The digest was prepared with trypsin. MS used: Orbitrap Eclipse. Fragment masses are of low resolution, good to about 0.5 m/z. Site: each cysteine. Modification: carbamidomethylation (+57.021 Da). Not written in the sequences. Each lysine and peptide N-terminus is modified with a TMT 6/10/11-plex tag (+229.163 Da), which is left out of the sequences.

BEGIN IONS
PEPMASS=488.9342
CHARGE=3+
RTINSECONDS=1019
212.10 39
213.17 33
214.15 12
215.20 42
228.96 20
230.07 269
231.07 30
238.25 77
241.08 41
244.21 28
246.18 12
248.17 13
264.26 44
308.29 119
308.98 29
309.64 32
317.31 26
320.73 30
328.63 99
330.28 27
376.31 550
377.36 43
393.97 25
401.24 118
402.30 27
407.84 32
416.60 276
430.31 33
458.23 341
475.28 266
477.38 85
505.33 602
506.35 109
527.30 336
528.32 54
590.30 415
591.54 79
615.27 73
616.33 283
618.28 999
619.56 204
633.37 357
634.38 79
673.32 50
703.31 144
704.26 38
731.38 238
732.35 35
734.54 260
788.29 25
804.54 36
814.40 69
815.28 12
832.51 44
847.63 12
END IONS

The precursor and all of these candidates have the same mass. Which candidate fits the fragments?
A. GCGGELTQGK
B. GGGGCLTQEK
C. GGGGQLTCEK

Candidate B. Number of matched b and y ions: 2 for A, 12 for B and 5 for C.

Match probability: 99%
Peaks accounted for: 376.31 y1+ +K, 505.33 y2+ +E, 633.37 y3+ +Q, 734.54 y4+ +T, 590.30 y9++, 401.24 b3+ +GGG, 458.23 b4+ +G, 618.28 b5+ +C, 309.64 b5++, 731.38 b6+ +L, 832.51 b7+ +T, 416.60 b7++, 616.33 y3-NH3+, 814.40 b7-H2O+, 430.31 a4+, 377.36 y1+ isotope, 402.30 b3+ isotope, 506.35 y2+ isotope, 634.38 y3+ isotope, 732.35 b6+ isotope, 815.28 b7-H2O+ isotope